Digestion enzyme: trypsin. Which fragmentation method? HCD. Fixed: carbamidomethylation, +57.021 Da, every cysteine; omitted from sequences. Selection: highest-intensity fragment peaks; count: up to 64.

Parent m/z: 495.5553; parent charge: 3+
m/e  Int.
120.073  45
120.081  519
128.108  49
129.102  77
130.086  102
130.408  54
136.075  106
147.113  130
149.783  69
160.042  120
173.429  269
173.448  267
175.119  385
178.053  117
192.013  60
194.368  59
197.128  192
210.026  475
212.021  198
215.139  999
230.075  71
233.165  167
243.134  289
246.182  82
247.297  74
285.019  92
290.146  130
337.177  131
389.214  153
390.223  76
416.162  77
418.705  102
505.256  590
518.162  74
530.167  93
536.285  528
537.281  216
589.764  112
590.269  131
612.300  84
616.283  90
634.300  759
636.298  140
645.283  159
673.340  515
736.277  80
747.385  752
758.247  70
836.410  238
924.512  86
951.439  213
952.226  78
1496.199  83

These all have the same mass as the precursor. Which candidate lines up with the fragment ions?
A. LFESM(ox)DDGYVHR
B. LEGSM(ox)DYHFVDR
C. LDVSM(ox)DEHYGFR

Best fit: B

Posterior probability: 0.99
Marked peaks: [(215.14, "a2"), (536.29, "y4"), (120.08, "imm F"), (673.34, "y5"), (175.12, "y1"), (243.13, "b2"), (836.41, "y6"), (951.44, "y7"), (389.21, "y3"), (337.18, "y5 2+"), (290.15, "y2"), (136.08, "imm Y"), (418.71, "y6 2+")]